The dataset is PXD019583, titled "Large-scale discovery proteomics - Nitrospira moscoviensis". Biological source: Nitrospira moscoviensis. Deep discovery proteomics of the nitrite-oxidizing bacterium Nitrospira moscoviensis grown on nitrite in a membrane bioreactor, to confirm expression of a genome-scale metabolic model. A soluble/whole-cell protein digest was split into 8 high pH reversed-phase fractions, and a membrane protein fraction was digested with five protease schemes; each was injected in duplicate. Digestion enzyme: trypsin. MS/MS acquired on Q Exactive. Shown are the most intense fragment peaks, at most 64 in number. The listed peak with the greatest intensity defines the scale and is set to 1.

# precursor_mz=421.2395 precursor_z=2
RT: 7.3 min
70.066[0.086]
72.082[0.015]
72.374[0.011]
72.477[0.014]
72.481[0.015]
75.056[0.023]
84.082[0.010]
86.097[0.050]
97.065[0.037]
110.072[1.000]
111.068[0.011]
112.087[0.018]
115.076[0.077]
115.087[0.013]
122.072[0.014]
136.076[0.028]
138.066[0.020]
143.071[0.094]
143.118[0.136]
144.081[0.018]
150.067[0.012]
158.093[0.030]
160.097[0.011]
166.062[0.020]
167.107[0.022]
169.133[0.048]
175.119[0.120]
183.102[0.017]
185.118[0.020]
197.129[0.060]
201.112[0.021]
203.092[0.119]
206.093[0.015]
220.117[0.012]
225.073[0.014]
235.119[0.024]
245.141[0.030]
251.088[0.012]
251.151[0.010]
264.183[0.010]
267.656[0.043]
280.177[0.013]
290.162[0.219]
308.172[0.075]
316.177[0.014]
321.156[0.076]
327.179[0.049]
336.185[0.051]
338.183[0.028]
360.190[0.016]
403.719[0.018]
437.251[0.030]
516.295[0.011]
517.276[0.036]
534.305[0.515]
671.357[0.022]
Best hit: GIHPVYR
Match confidence: 0.99
Molecular formula: C39H60N12O9
Explained intensity: 78%
Cleavages seen: 5 of 6
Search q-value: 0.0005
Protein: Large ribosomal subunit protein bL31 (rpmE, A0A0K2G8I7)
Location: 4-10
Species: Nitrospira moscoviensis
Stretches of unproven order: G1-I2
Matched peaks: 175.119 (y1), 338.183 (y2), 437.251 (y3), 534.305 (y4), 267.656 (y4(2+)), 671.357 (y5), 336.185 (y5(2+)), 308.172 (b3), 158.093 (y1-17), 321.156 (y2-17), 516.295 (y4-18), 517.276 (y4-17), 290.162 (b3-18), 143.118 (a2), 280.177 (a3), 169.133 (internal-PV-28), 197.129 (internal-PV), 235.119 (internal-HP), 251.151 (internal-IH), 360.190 (internal-PVY), 70.066 (imm(P)), 72.082 (imm(V)), 86.097 (imm(L/I)), 110.072 (imm(H)), 112.087 (imm(R-17)), 136.076 (imm(Y))